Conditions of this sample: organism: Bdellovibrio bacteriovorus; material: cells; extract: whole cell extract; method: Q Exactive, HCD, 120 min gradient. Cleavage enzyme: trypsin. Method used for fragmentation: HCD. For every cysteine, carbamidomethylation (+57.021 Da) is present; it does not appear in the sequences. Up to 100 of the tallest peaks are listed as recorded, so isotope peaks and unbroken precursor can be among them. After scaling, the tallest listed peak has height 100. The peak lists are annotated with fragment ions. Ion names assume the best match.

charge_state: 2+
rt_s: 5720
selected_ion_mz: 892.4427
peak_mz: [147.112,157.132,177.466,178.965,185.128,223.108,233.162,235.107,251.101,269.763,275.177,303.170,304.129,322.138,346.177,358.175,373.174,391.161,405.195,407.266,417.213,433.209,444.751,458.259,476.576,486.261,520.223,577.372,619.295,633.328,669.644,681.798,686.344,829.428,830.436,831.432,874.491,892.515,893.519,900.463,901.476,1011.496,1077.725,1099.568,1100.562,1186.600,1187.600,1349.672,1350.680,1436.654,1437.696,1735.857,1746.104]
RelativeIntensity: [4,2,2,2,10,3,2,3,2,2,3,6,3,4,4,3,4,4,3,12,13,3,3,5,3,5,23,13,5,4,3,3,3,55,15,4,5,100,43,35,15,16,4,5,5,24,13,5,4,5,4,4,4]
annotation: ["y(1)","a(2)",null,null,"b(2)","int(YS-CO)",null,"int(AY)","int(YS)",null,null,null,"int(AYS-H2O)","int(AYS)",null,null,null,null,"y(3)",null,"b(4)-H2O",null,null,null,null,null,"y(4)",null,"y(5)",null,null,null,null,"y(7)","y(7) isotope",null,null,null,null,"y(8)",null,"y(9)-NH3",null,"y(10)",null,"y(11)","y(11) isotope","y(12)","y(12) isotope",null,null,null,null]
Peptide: LAYSYSAQAPLVDEEK (99%)
Elemental formula: C80H122N18O28
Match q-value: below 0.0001
Protein's organism: Bdellovibrio bacteriovorus
Observed mass: 1782.871 Da